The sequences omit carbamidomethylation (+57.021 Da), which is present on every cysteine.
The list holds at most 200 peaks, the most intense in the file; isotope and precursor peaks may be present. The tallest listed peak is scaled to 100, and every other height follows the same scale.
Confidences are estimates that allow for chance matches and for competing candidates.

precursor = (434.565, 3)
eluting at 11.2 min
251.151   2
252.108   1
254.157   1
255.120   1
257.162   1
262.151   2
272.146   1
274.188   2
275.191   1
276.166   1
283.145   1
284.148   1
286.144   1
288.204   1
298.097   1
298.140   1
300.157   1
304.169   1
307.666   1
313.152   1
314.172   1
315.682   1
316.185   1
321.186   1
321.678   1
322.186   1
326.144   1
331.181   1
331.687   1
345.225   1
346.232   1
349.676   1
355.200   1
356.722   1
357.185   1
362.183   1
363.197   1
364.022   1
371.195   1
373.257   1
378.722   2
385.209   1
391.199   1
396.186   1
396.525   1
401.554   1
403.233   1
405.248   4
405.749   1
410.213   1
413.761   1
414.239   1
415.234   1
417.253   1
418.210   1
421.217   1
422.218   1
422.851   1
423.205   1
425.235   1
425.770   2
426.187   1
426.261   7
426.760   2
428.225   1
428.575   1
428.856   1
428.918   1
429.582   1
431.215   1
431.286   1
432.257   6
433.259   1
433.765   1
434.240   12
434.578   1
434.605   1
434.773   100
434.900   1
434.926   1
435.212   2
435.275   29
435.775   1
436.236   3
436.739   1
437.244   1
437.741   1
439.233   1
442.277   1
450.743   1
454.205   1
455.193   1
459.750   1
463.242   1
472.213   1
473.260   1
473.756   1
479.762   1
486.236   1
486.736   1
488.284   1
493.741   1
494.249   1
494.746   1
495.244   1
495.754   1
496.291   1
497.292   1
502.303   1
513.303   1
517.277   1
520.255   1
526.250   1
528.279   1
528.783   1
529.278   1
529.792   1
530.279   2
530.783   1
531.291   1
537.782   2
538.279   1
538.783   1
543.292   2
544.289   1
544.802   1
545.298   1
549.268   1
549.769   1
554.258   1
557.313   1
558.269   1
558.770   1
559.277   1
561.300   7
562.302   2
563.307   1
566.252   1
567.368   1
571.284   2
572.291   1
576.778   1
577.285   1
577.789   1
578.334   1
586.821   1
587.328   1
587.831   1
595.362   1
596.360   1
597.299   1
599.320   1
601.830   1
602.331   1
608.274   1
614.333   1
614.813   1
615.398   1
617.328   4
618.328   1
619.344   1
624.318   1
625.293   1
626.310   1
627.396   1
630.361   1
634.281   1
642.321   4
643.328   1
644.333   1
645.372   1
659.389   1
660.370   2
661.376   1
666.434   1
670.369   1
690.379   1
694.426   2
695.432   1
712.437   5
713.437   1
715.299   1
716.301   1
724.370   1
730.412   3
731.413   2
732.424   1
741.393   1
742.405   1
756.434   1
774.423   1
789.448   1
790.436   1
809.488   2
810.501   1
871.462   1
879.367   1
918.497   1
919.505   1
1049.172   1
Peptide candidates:
1. NNKDVAVESVAR | 95%
Modified residues: none; Formula: C53H92N18O20; Intensity explained: 13%; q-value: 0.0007; Protein: Transporter, MotA/TolQ/ExbB proton channel family (MXAN_1448, Q1DCB8); Specificity: one end was not made by the enzyme; Residues whose order the peaks leave open: N1-K3, V10-R12
Ions assigned:
561.300,y5+
432.257,y4+
642.321,b6+
660.370,y6+
562.302,y5+ isotope
543.292,y5-H2O+
571.284,b5+
643.328,b6+ isotope
345.225,y3+
625.293,b6-NH3+
433.259,y4+ isotope
741.393,b7+
472.213,b4+
272.146,y5-H2O++
661.376,y6+ isotope
572.291,b5+ isotope
455.193,b4-NH3+
528.783,y10-NH3++
554.258,b5-NH3+
385.209,int(DVAV)
286.144,b5++
300.157,int(AVE)
313.152,b6-NH3++
644.333,b6+ 2nd isotope
454.205,b4-H2O+
724.370,b7-NH3+
563.307,y5+ 2nd isotope
520.255,b10-NH3++
357.185,b3+
415.234,y4-NH3+
346.232,y3+ isotope
371.195,b7++

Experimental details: Material from Myxococcus xanthus DK 1622 was analysed. Sample details: strain: DK1622 background; material: cells. The enzyme used for digestion was trypsin. Spectra were acquired by HCD fragmentation; the instrument was Orbitrap Exploris 480.